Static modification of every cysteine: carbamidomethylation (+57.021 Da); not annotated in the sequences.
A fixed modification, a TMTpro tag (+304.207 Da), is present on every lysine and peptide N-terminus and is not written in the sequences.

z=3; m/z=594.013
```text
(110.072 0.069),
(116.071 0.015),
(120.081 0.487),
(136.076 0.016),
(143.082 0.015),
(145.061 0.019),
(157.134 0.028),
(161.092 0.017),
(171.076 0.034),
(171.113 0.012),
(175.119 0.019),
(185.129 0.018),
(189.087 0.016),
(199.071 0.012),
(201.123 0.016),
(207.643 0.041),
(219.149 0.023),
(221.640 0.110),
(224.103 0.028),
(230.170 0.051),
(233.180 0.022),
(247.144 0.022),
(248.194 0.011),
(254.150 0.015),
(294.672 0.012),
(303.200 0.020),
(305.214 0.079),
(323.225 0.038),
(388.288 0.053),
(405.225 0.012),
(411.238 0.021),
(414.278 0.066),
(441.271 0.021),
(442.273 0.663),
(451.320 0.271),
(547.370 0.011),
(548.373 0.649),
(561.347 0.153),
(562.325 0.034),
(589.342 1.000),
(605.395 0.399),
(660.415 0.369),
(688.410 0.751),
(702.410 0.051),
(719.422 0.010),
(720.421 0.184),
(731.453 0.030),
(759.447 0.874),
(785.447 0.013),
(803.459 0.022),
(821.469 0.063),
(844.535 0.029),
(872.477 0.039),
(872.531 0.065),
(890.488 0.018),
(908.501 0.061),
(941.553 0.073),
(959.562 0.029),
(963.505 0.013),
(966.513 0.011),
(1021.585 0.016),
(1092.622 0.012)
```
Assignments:
- y1, 451.320
- y2, 548.373
- y3, 605.395
- y3²⁺, 303.200
- y4, 720.421
- y5, 821.469
- y5²⁺, 411.238
- y6, 908.501
- y7, 1021.585
- y8, 1092.622
- b1, 442.273
- b1²⁺, 221.640
- b2, 589.342
- b3, 688.410
- b4, 759.447
- b5, 872.531
- b6, 959.562
- y4-H2O, 702.410
- y5-H2O, 803.459
- y6-H2O, 890.488
- b6-H2O, 941.553
- a1, 414.278
- a2, 561.347
- a3, 660.415
- a4, 731.453
- a5, 844.535
- internal-AL-CO, 157.134
- internal-ST-CO, 161.092
- internal-ST-H2O, 171.076
- internal-VA, 171.113
- internal-AL, 185.129
- internal-ST, 189.087
- internal-LS, 201.123
- internal-FV-CO, 219.149
- internal-FV, 247.144
- imm. H, 110.072
- imm. F, 120.081
- cleaved tag, 305.214
Call: HFVALSTN(deam)GPK (0.99)
PTMs: deamidation on N8
Chemical formula: C69[13C]14H132N16[15N]4O22
Calculated mass: 1779.0176 Da
Intensity explained: 93%
Cleavages seen: 10 of 10
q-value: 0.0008
Taxon: Python bivittatus
Neutral mass: 1779.017 Da

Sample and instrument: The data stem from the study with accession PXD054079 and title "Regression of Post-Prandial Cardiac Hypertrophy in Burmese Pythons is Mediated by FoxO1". Sample organism: Python bivittatus. Experimental condition: material: heart ventricle tissue; mixed: pooled feeding timepoints (TMT multiplex). Proteins were subjected to digestion with trypsin. Analysis was carried out on Q Exactive HF-X. Processing: isotope clusters collapsed and converted to charge 1; other peaks left as measured.